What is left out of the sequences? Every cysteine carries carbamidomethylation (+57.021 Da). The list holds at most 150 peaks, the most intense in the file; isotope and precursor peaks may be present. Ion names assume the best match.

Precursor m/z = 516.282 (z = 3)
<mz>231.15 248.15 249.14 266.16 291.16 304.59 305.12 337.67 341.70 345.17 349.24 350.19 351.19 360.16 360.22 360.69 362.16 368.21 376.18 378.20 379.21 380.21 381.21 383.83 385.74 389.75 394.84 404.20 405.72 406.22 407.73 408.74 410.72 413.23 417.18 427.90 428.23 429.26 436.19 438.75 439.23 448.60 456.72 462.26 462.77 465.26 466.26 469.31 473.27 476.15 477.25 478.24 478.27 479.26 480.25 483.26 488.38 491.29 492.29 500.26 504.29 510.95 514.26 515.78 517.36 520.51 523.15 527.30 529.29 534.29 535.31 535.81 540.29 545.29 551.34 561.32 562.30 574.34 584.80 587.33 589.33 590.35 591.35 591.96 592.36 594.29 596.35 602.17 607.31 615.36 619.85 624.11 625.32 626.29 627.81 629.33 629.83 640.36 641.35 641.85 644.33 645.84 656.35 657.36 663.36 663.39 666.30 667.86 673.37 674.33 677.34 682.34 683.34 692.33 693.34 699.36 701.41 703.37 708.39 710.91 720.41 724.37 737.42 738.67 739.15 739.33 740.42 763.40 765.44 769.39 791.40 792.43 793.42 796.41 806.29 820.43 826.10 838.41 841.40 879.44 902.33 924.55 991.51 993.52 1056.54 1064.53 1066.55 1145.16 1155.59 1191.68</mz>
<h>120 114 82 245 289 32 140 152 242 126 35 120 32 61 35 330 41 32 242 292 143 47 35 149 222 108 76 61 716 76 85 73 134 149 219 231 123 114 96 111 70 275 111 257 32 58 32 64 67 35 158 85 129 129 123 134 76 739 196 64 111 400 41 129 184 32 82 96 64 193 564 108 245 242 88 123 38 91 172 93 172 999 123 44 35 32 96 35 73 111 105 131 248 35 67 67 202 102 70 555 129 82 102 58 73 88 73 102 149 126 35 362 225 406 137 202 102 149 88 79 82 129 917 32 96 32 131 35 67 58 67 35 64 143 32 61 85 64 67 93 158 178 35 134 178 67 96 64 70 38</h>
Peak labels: 378.20 y4, 491.29 y5 +L, 590.35 y6 +V, 737.42 y7 +F, 535.31 y10^2 +FGK, 641.35 y12^2 +PD, 427.90 y12^3, 266.16 b2 +HK, 478.24 b4 +PD, 405.72 b7^2 +FGK, 479.26 b8^2 +F, 473.27 y5-H2O, 248.15 b2-H2O, 249.14 b2-NH3, 607.31 b5-H2O, 792.43 b7-H2O, 663.36 b12-H2O^2, 417.18 int(PDFG), 406.22 b7^2 iso1, 428.23 y12^3 iso1, 492.29 y5 iso1, 591.35 y6 iso1, 592.36 y6 iso2
Best candidate: HKPDFGKFVLSSGK (90%)
Modified residues: none
Chemical formula: C72H111N19O19
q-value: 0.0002
Observed mass: 1545.824 Da
Order not shown by the fragments: H1-K2, P3-D4, F5-K7, S11-K14

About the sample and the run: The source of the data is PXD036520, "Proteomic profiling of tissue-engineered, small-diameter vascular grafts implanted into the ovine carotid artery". The sample was prepared from Ovis aries. The proteins had been digested by trypsin. Recorded on timsTOF Pro.